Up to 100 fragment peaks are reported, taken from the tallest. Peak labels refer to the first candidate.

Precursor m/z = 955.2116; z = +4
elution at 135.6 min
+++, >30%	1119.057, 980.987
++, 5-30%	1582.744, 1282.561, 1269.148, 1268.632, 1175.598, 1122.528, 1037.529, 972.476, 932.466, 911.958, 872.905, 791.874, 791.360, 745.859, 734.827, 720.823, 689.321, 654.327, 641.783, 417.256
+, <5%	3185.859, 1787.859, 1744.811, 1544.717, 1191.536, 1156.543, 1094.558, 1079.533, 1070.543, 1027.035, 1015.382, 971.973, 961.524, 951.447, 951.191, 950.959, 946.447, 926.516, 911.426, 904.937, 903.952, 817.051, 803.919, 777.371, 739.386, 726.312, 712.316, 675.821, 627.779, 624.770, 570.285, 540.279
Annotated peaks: 417.256 is y3, 540.279 is y8²⁺, 641.783 is b11²⁺, 654.327 is y10²⁺, 726.312 is b12-NH3²⁺, 734.827 is b12²⁺, 739.386 is y12²⁺, 791.360 is b13²⁺, 803.919 is y13²⁺, 872.905 is b14²⁺, 903.952 is y15²⁺, 932.466 is y16²⁺, 950.959 is p-NH3⁴⁺, 971.973 is y17-H2O²⁺, 972.476 is y17-NH3²⁺, 980.987 is y17²⁺, 1037.529 is y18²⁺, 1119.057 is y19²⁺, 1122.528 is b10, 1175.598 is y20²⁺, 1268.632 is y21²⁺, 1282.561 is b11, 1744.811 is b14
Candidate sequences:
- TGIQDLGHNWC[+57.0215]WLYLPGAEELGIDREVYDNKR (confidence 90%)
Elemental formula: C170H253N47O52S
Theoretical neutral mass: 3816.8318 Da
Error: -3.8 ppm
Bond coverage: 13 of 31
Precursor neutral mass: 3816.817 Da
Order not fixed by the main ion series: T1-W10, A18-E19, L21-G22, I23-D24, R25-D29, N30-R32

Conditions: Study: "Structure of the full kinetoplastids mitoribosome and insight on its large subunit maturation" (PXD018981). The study's record names Leishmania tarentolae and Trypanosoma cruzi cruzi. The digesting enzyme was trypsin. The mass spectrometer was Q Exactive.